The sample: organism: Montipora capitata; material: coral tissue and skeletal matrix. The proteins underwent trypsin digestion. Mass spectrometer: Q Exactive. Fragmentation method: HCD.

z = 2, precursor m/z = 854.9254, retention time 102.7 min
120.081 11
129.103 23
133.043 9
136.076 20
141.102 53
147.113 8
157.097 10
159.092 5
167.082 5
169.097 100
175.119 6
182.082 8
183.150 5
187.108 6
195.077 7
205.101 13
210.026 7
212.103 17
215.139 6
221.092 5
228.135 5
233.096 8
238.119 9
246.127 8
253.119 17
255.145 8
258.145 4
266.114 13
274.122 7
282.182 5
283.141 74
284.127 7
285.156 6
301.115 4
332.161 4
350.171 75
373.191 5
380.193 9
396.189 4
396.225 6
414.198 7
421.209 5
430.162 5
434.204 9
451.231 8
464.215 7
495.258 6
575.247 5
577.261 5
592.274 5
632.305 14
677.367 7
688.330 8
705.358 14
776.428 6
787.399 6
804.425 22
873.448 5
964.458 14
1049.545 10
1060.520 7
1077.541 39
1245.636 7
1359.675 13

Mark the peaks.
350.171: y3+, 283.141: int PAN, 1077.541: b9+, 804.425: b7+, 136.076: imm Y, 253.119: y2+, 964.458: b8+, 632.305: y6+, 705.358: b6+, 1359.675: b12+, 1049.545: a9+, 133.043: imm C(cam), 380.193: int PANP, 451.231: int PANPA, 182.082: y1+, 688.330: b6-NH3+, 464.215: y4+, 1060.520: b9-NH3+, 677.367: a6+, 414.198: int EGNL, 1245.636: b11+, 776.428: a7+, 285.156: int GNL, 787.399: b7-NH3+, 396.225: int LPAN, 373.191: int LVC[Carbamidomethyl], 592.274: b5+, 282.182: int LPA, 575.247: b5-NH3+, 421.209: b3+, 332.161: y3-H2O+, 301.115: int EGN

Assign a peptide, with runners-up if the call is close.
KYEGNLVC[Carbamidomethyl]LPANPAY
Match confidence: 99%

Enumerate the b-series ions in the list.
b3, b5, b6, b7, b8, b9, b11 and b12.

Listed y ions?
y1, y2, y3, y4 and y6.